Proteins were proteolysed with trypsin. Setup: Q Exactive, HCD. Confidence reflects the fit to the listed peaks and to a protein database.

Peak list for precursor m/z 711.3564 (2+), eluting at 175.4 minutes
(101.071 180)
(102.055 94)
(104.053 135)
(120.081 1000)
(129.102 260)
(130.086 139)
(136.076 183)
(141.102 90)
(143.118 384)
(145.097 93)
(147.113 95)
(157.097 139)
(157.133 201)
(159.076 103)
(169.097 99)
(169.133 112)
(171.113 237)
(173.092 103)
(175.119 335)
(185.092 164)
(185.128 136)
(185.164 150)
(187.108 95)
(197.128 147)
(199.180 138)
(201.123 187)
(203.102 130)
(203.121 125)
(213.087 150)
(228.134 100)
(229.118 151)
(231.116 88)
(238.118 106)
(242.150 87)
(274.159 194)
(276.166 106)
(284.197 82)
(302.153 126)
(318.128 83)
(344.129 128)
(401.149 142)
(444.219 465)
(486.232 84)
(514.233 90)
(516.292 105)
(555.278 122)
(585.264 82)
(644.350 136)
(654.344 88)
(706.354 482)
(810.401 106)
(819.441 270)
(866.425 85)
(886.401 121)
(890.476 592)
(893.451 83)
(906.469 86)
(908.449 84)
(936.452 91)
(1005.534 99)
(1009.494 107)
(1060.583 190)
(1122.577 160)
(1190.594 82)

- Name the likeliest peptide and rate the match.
  ETMGIALGMIETR [almost certain, 99%]

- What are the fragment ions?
  a1 = 102.06 | Imm-M = 104.05 | y1 = 175.12 | a2 = 203.10 | b2-H2O = 213.09 | int. GIA = 242.15 | y2 = 276.17 | int. MGI = 302.15 | b3-H2O = 344.13 | b4-H2O = 401.15 | b5-H2O = 514.23 | b6-H2O = 585.26 | y6 = 706.35 | y7 = 819.44 | y8 = 890.48 | y10 = 1060.58

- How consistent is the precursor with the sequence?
  The error is -5.0 ppm, given a calculated m/z of 711.3600.

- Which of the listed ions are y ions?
  y1, y2, y6, y7, y8 and y10.

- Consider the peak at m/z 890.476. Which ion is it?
  The ion observed at m/z 890.476 is y8. It represents the last 8 residues (ALGMIETR), charge 1+.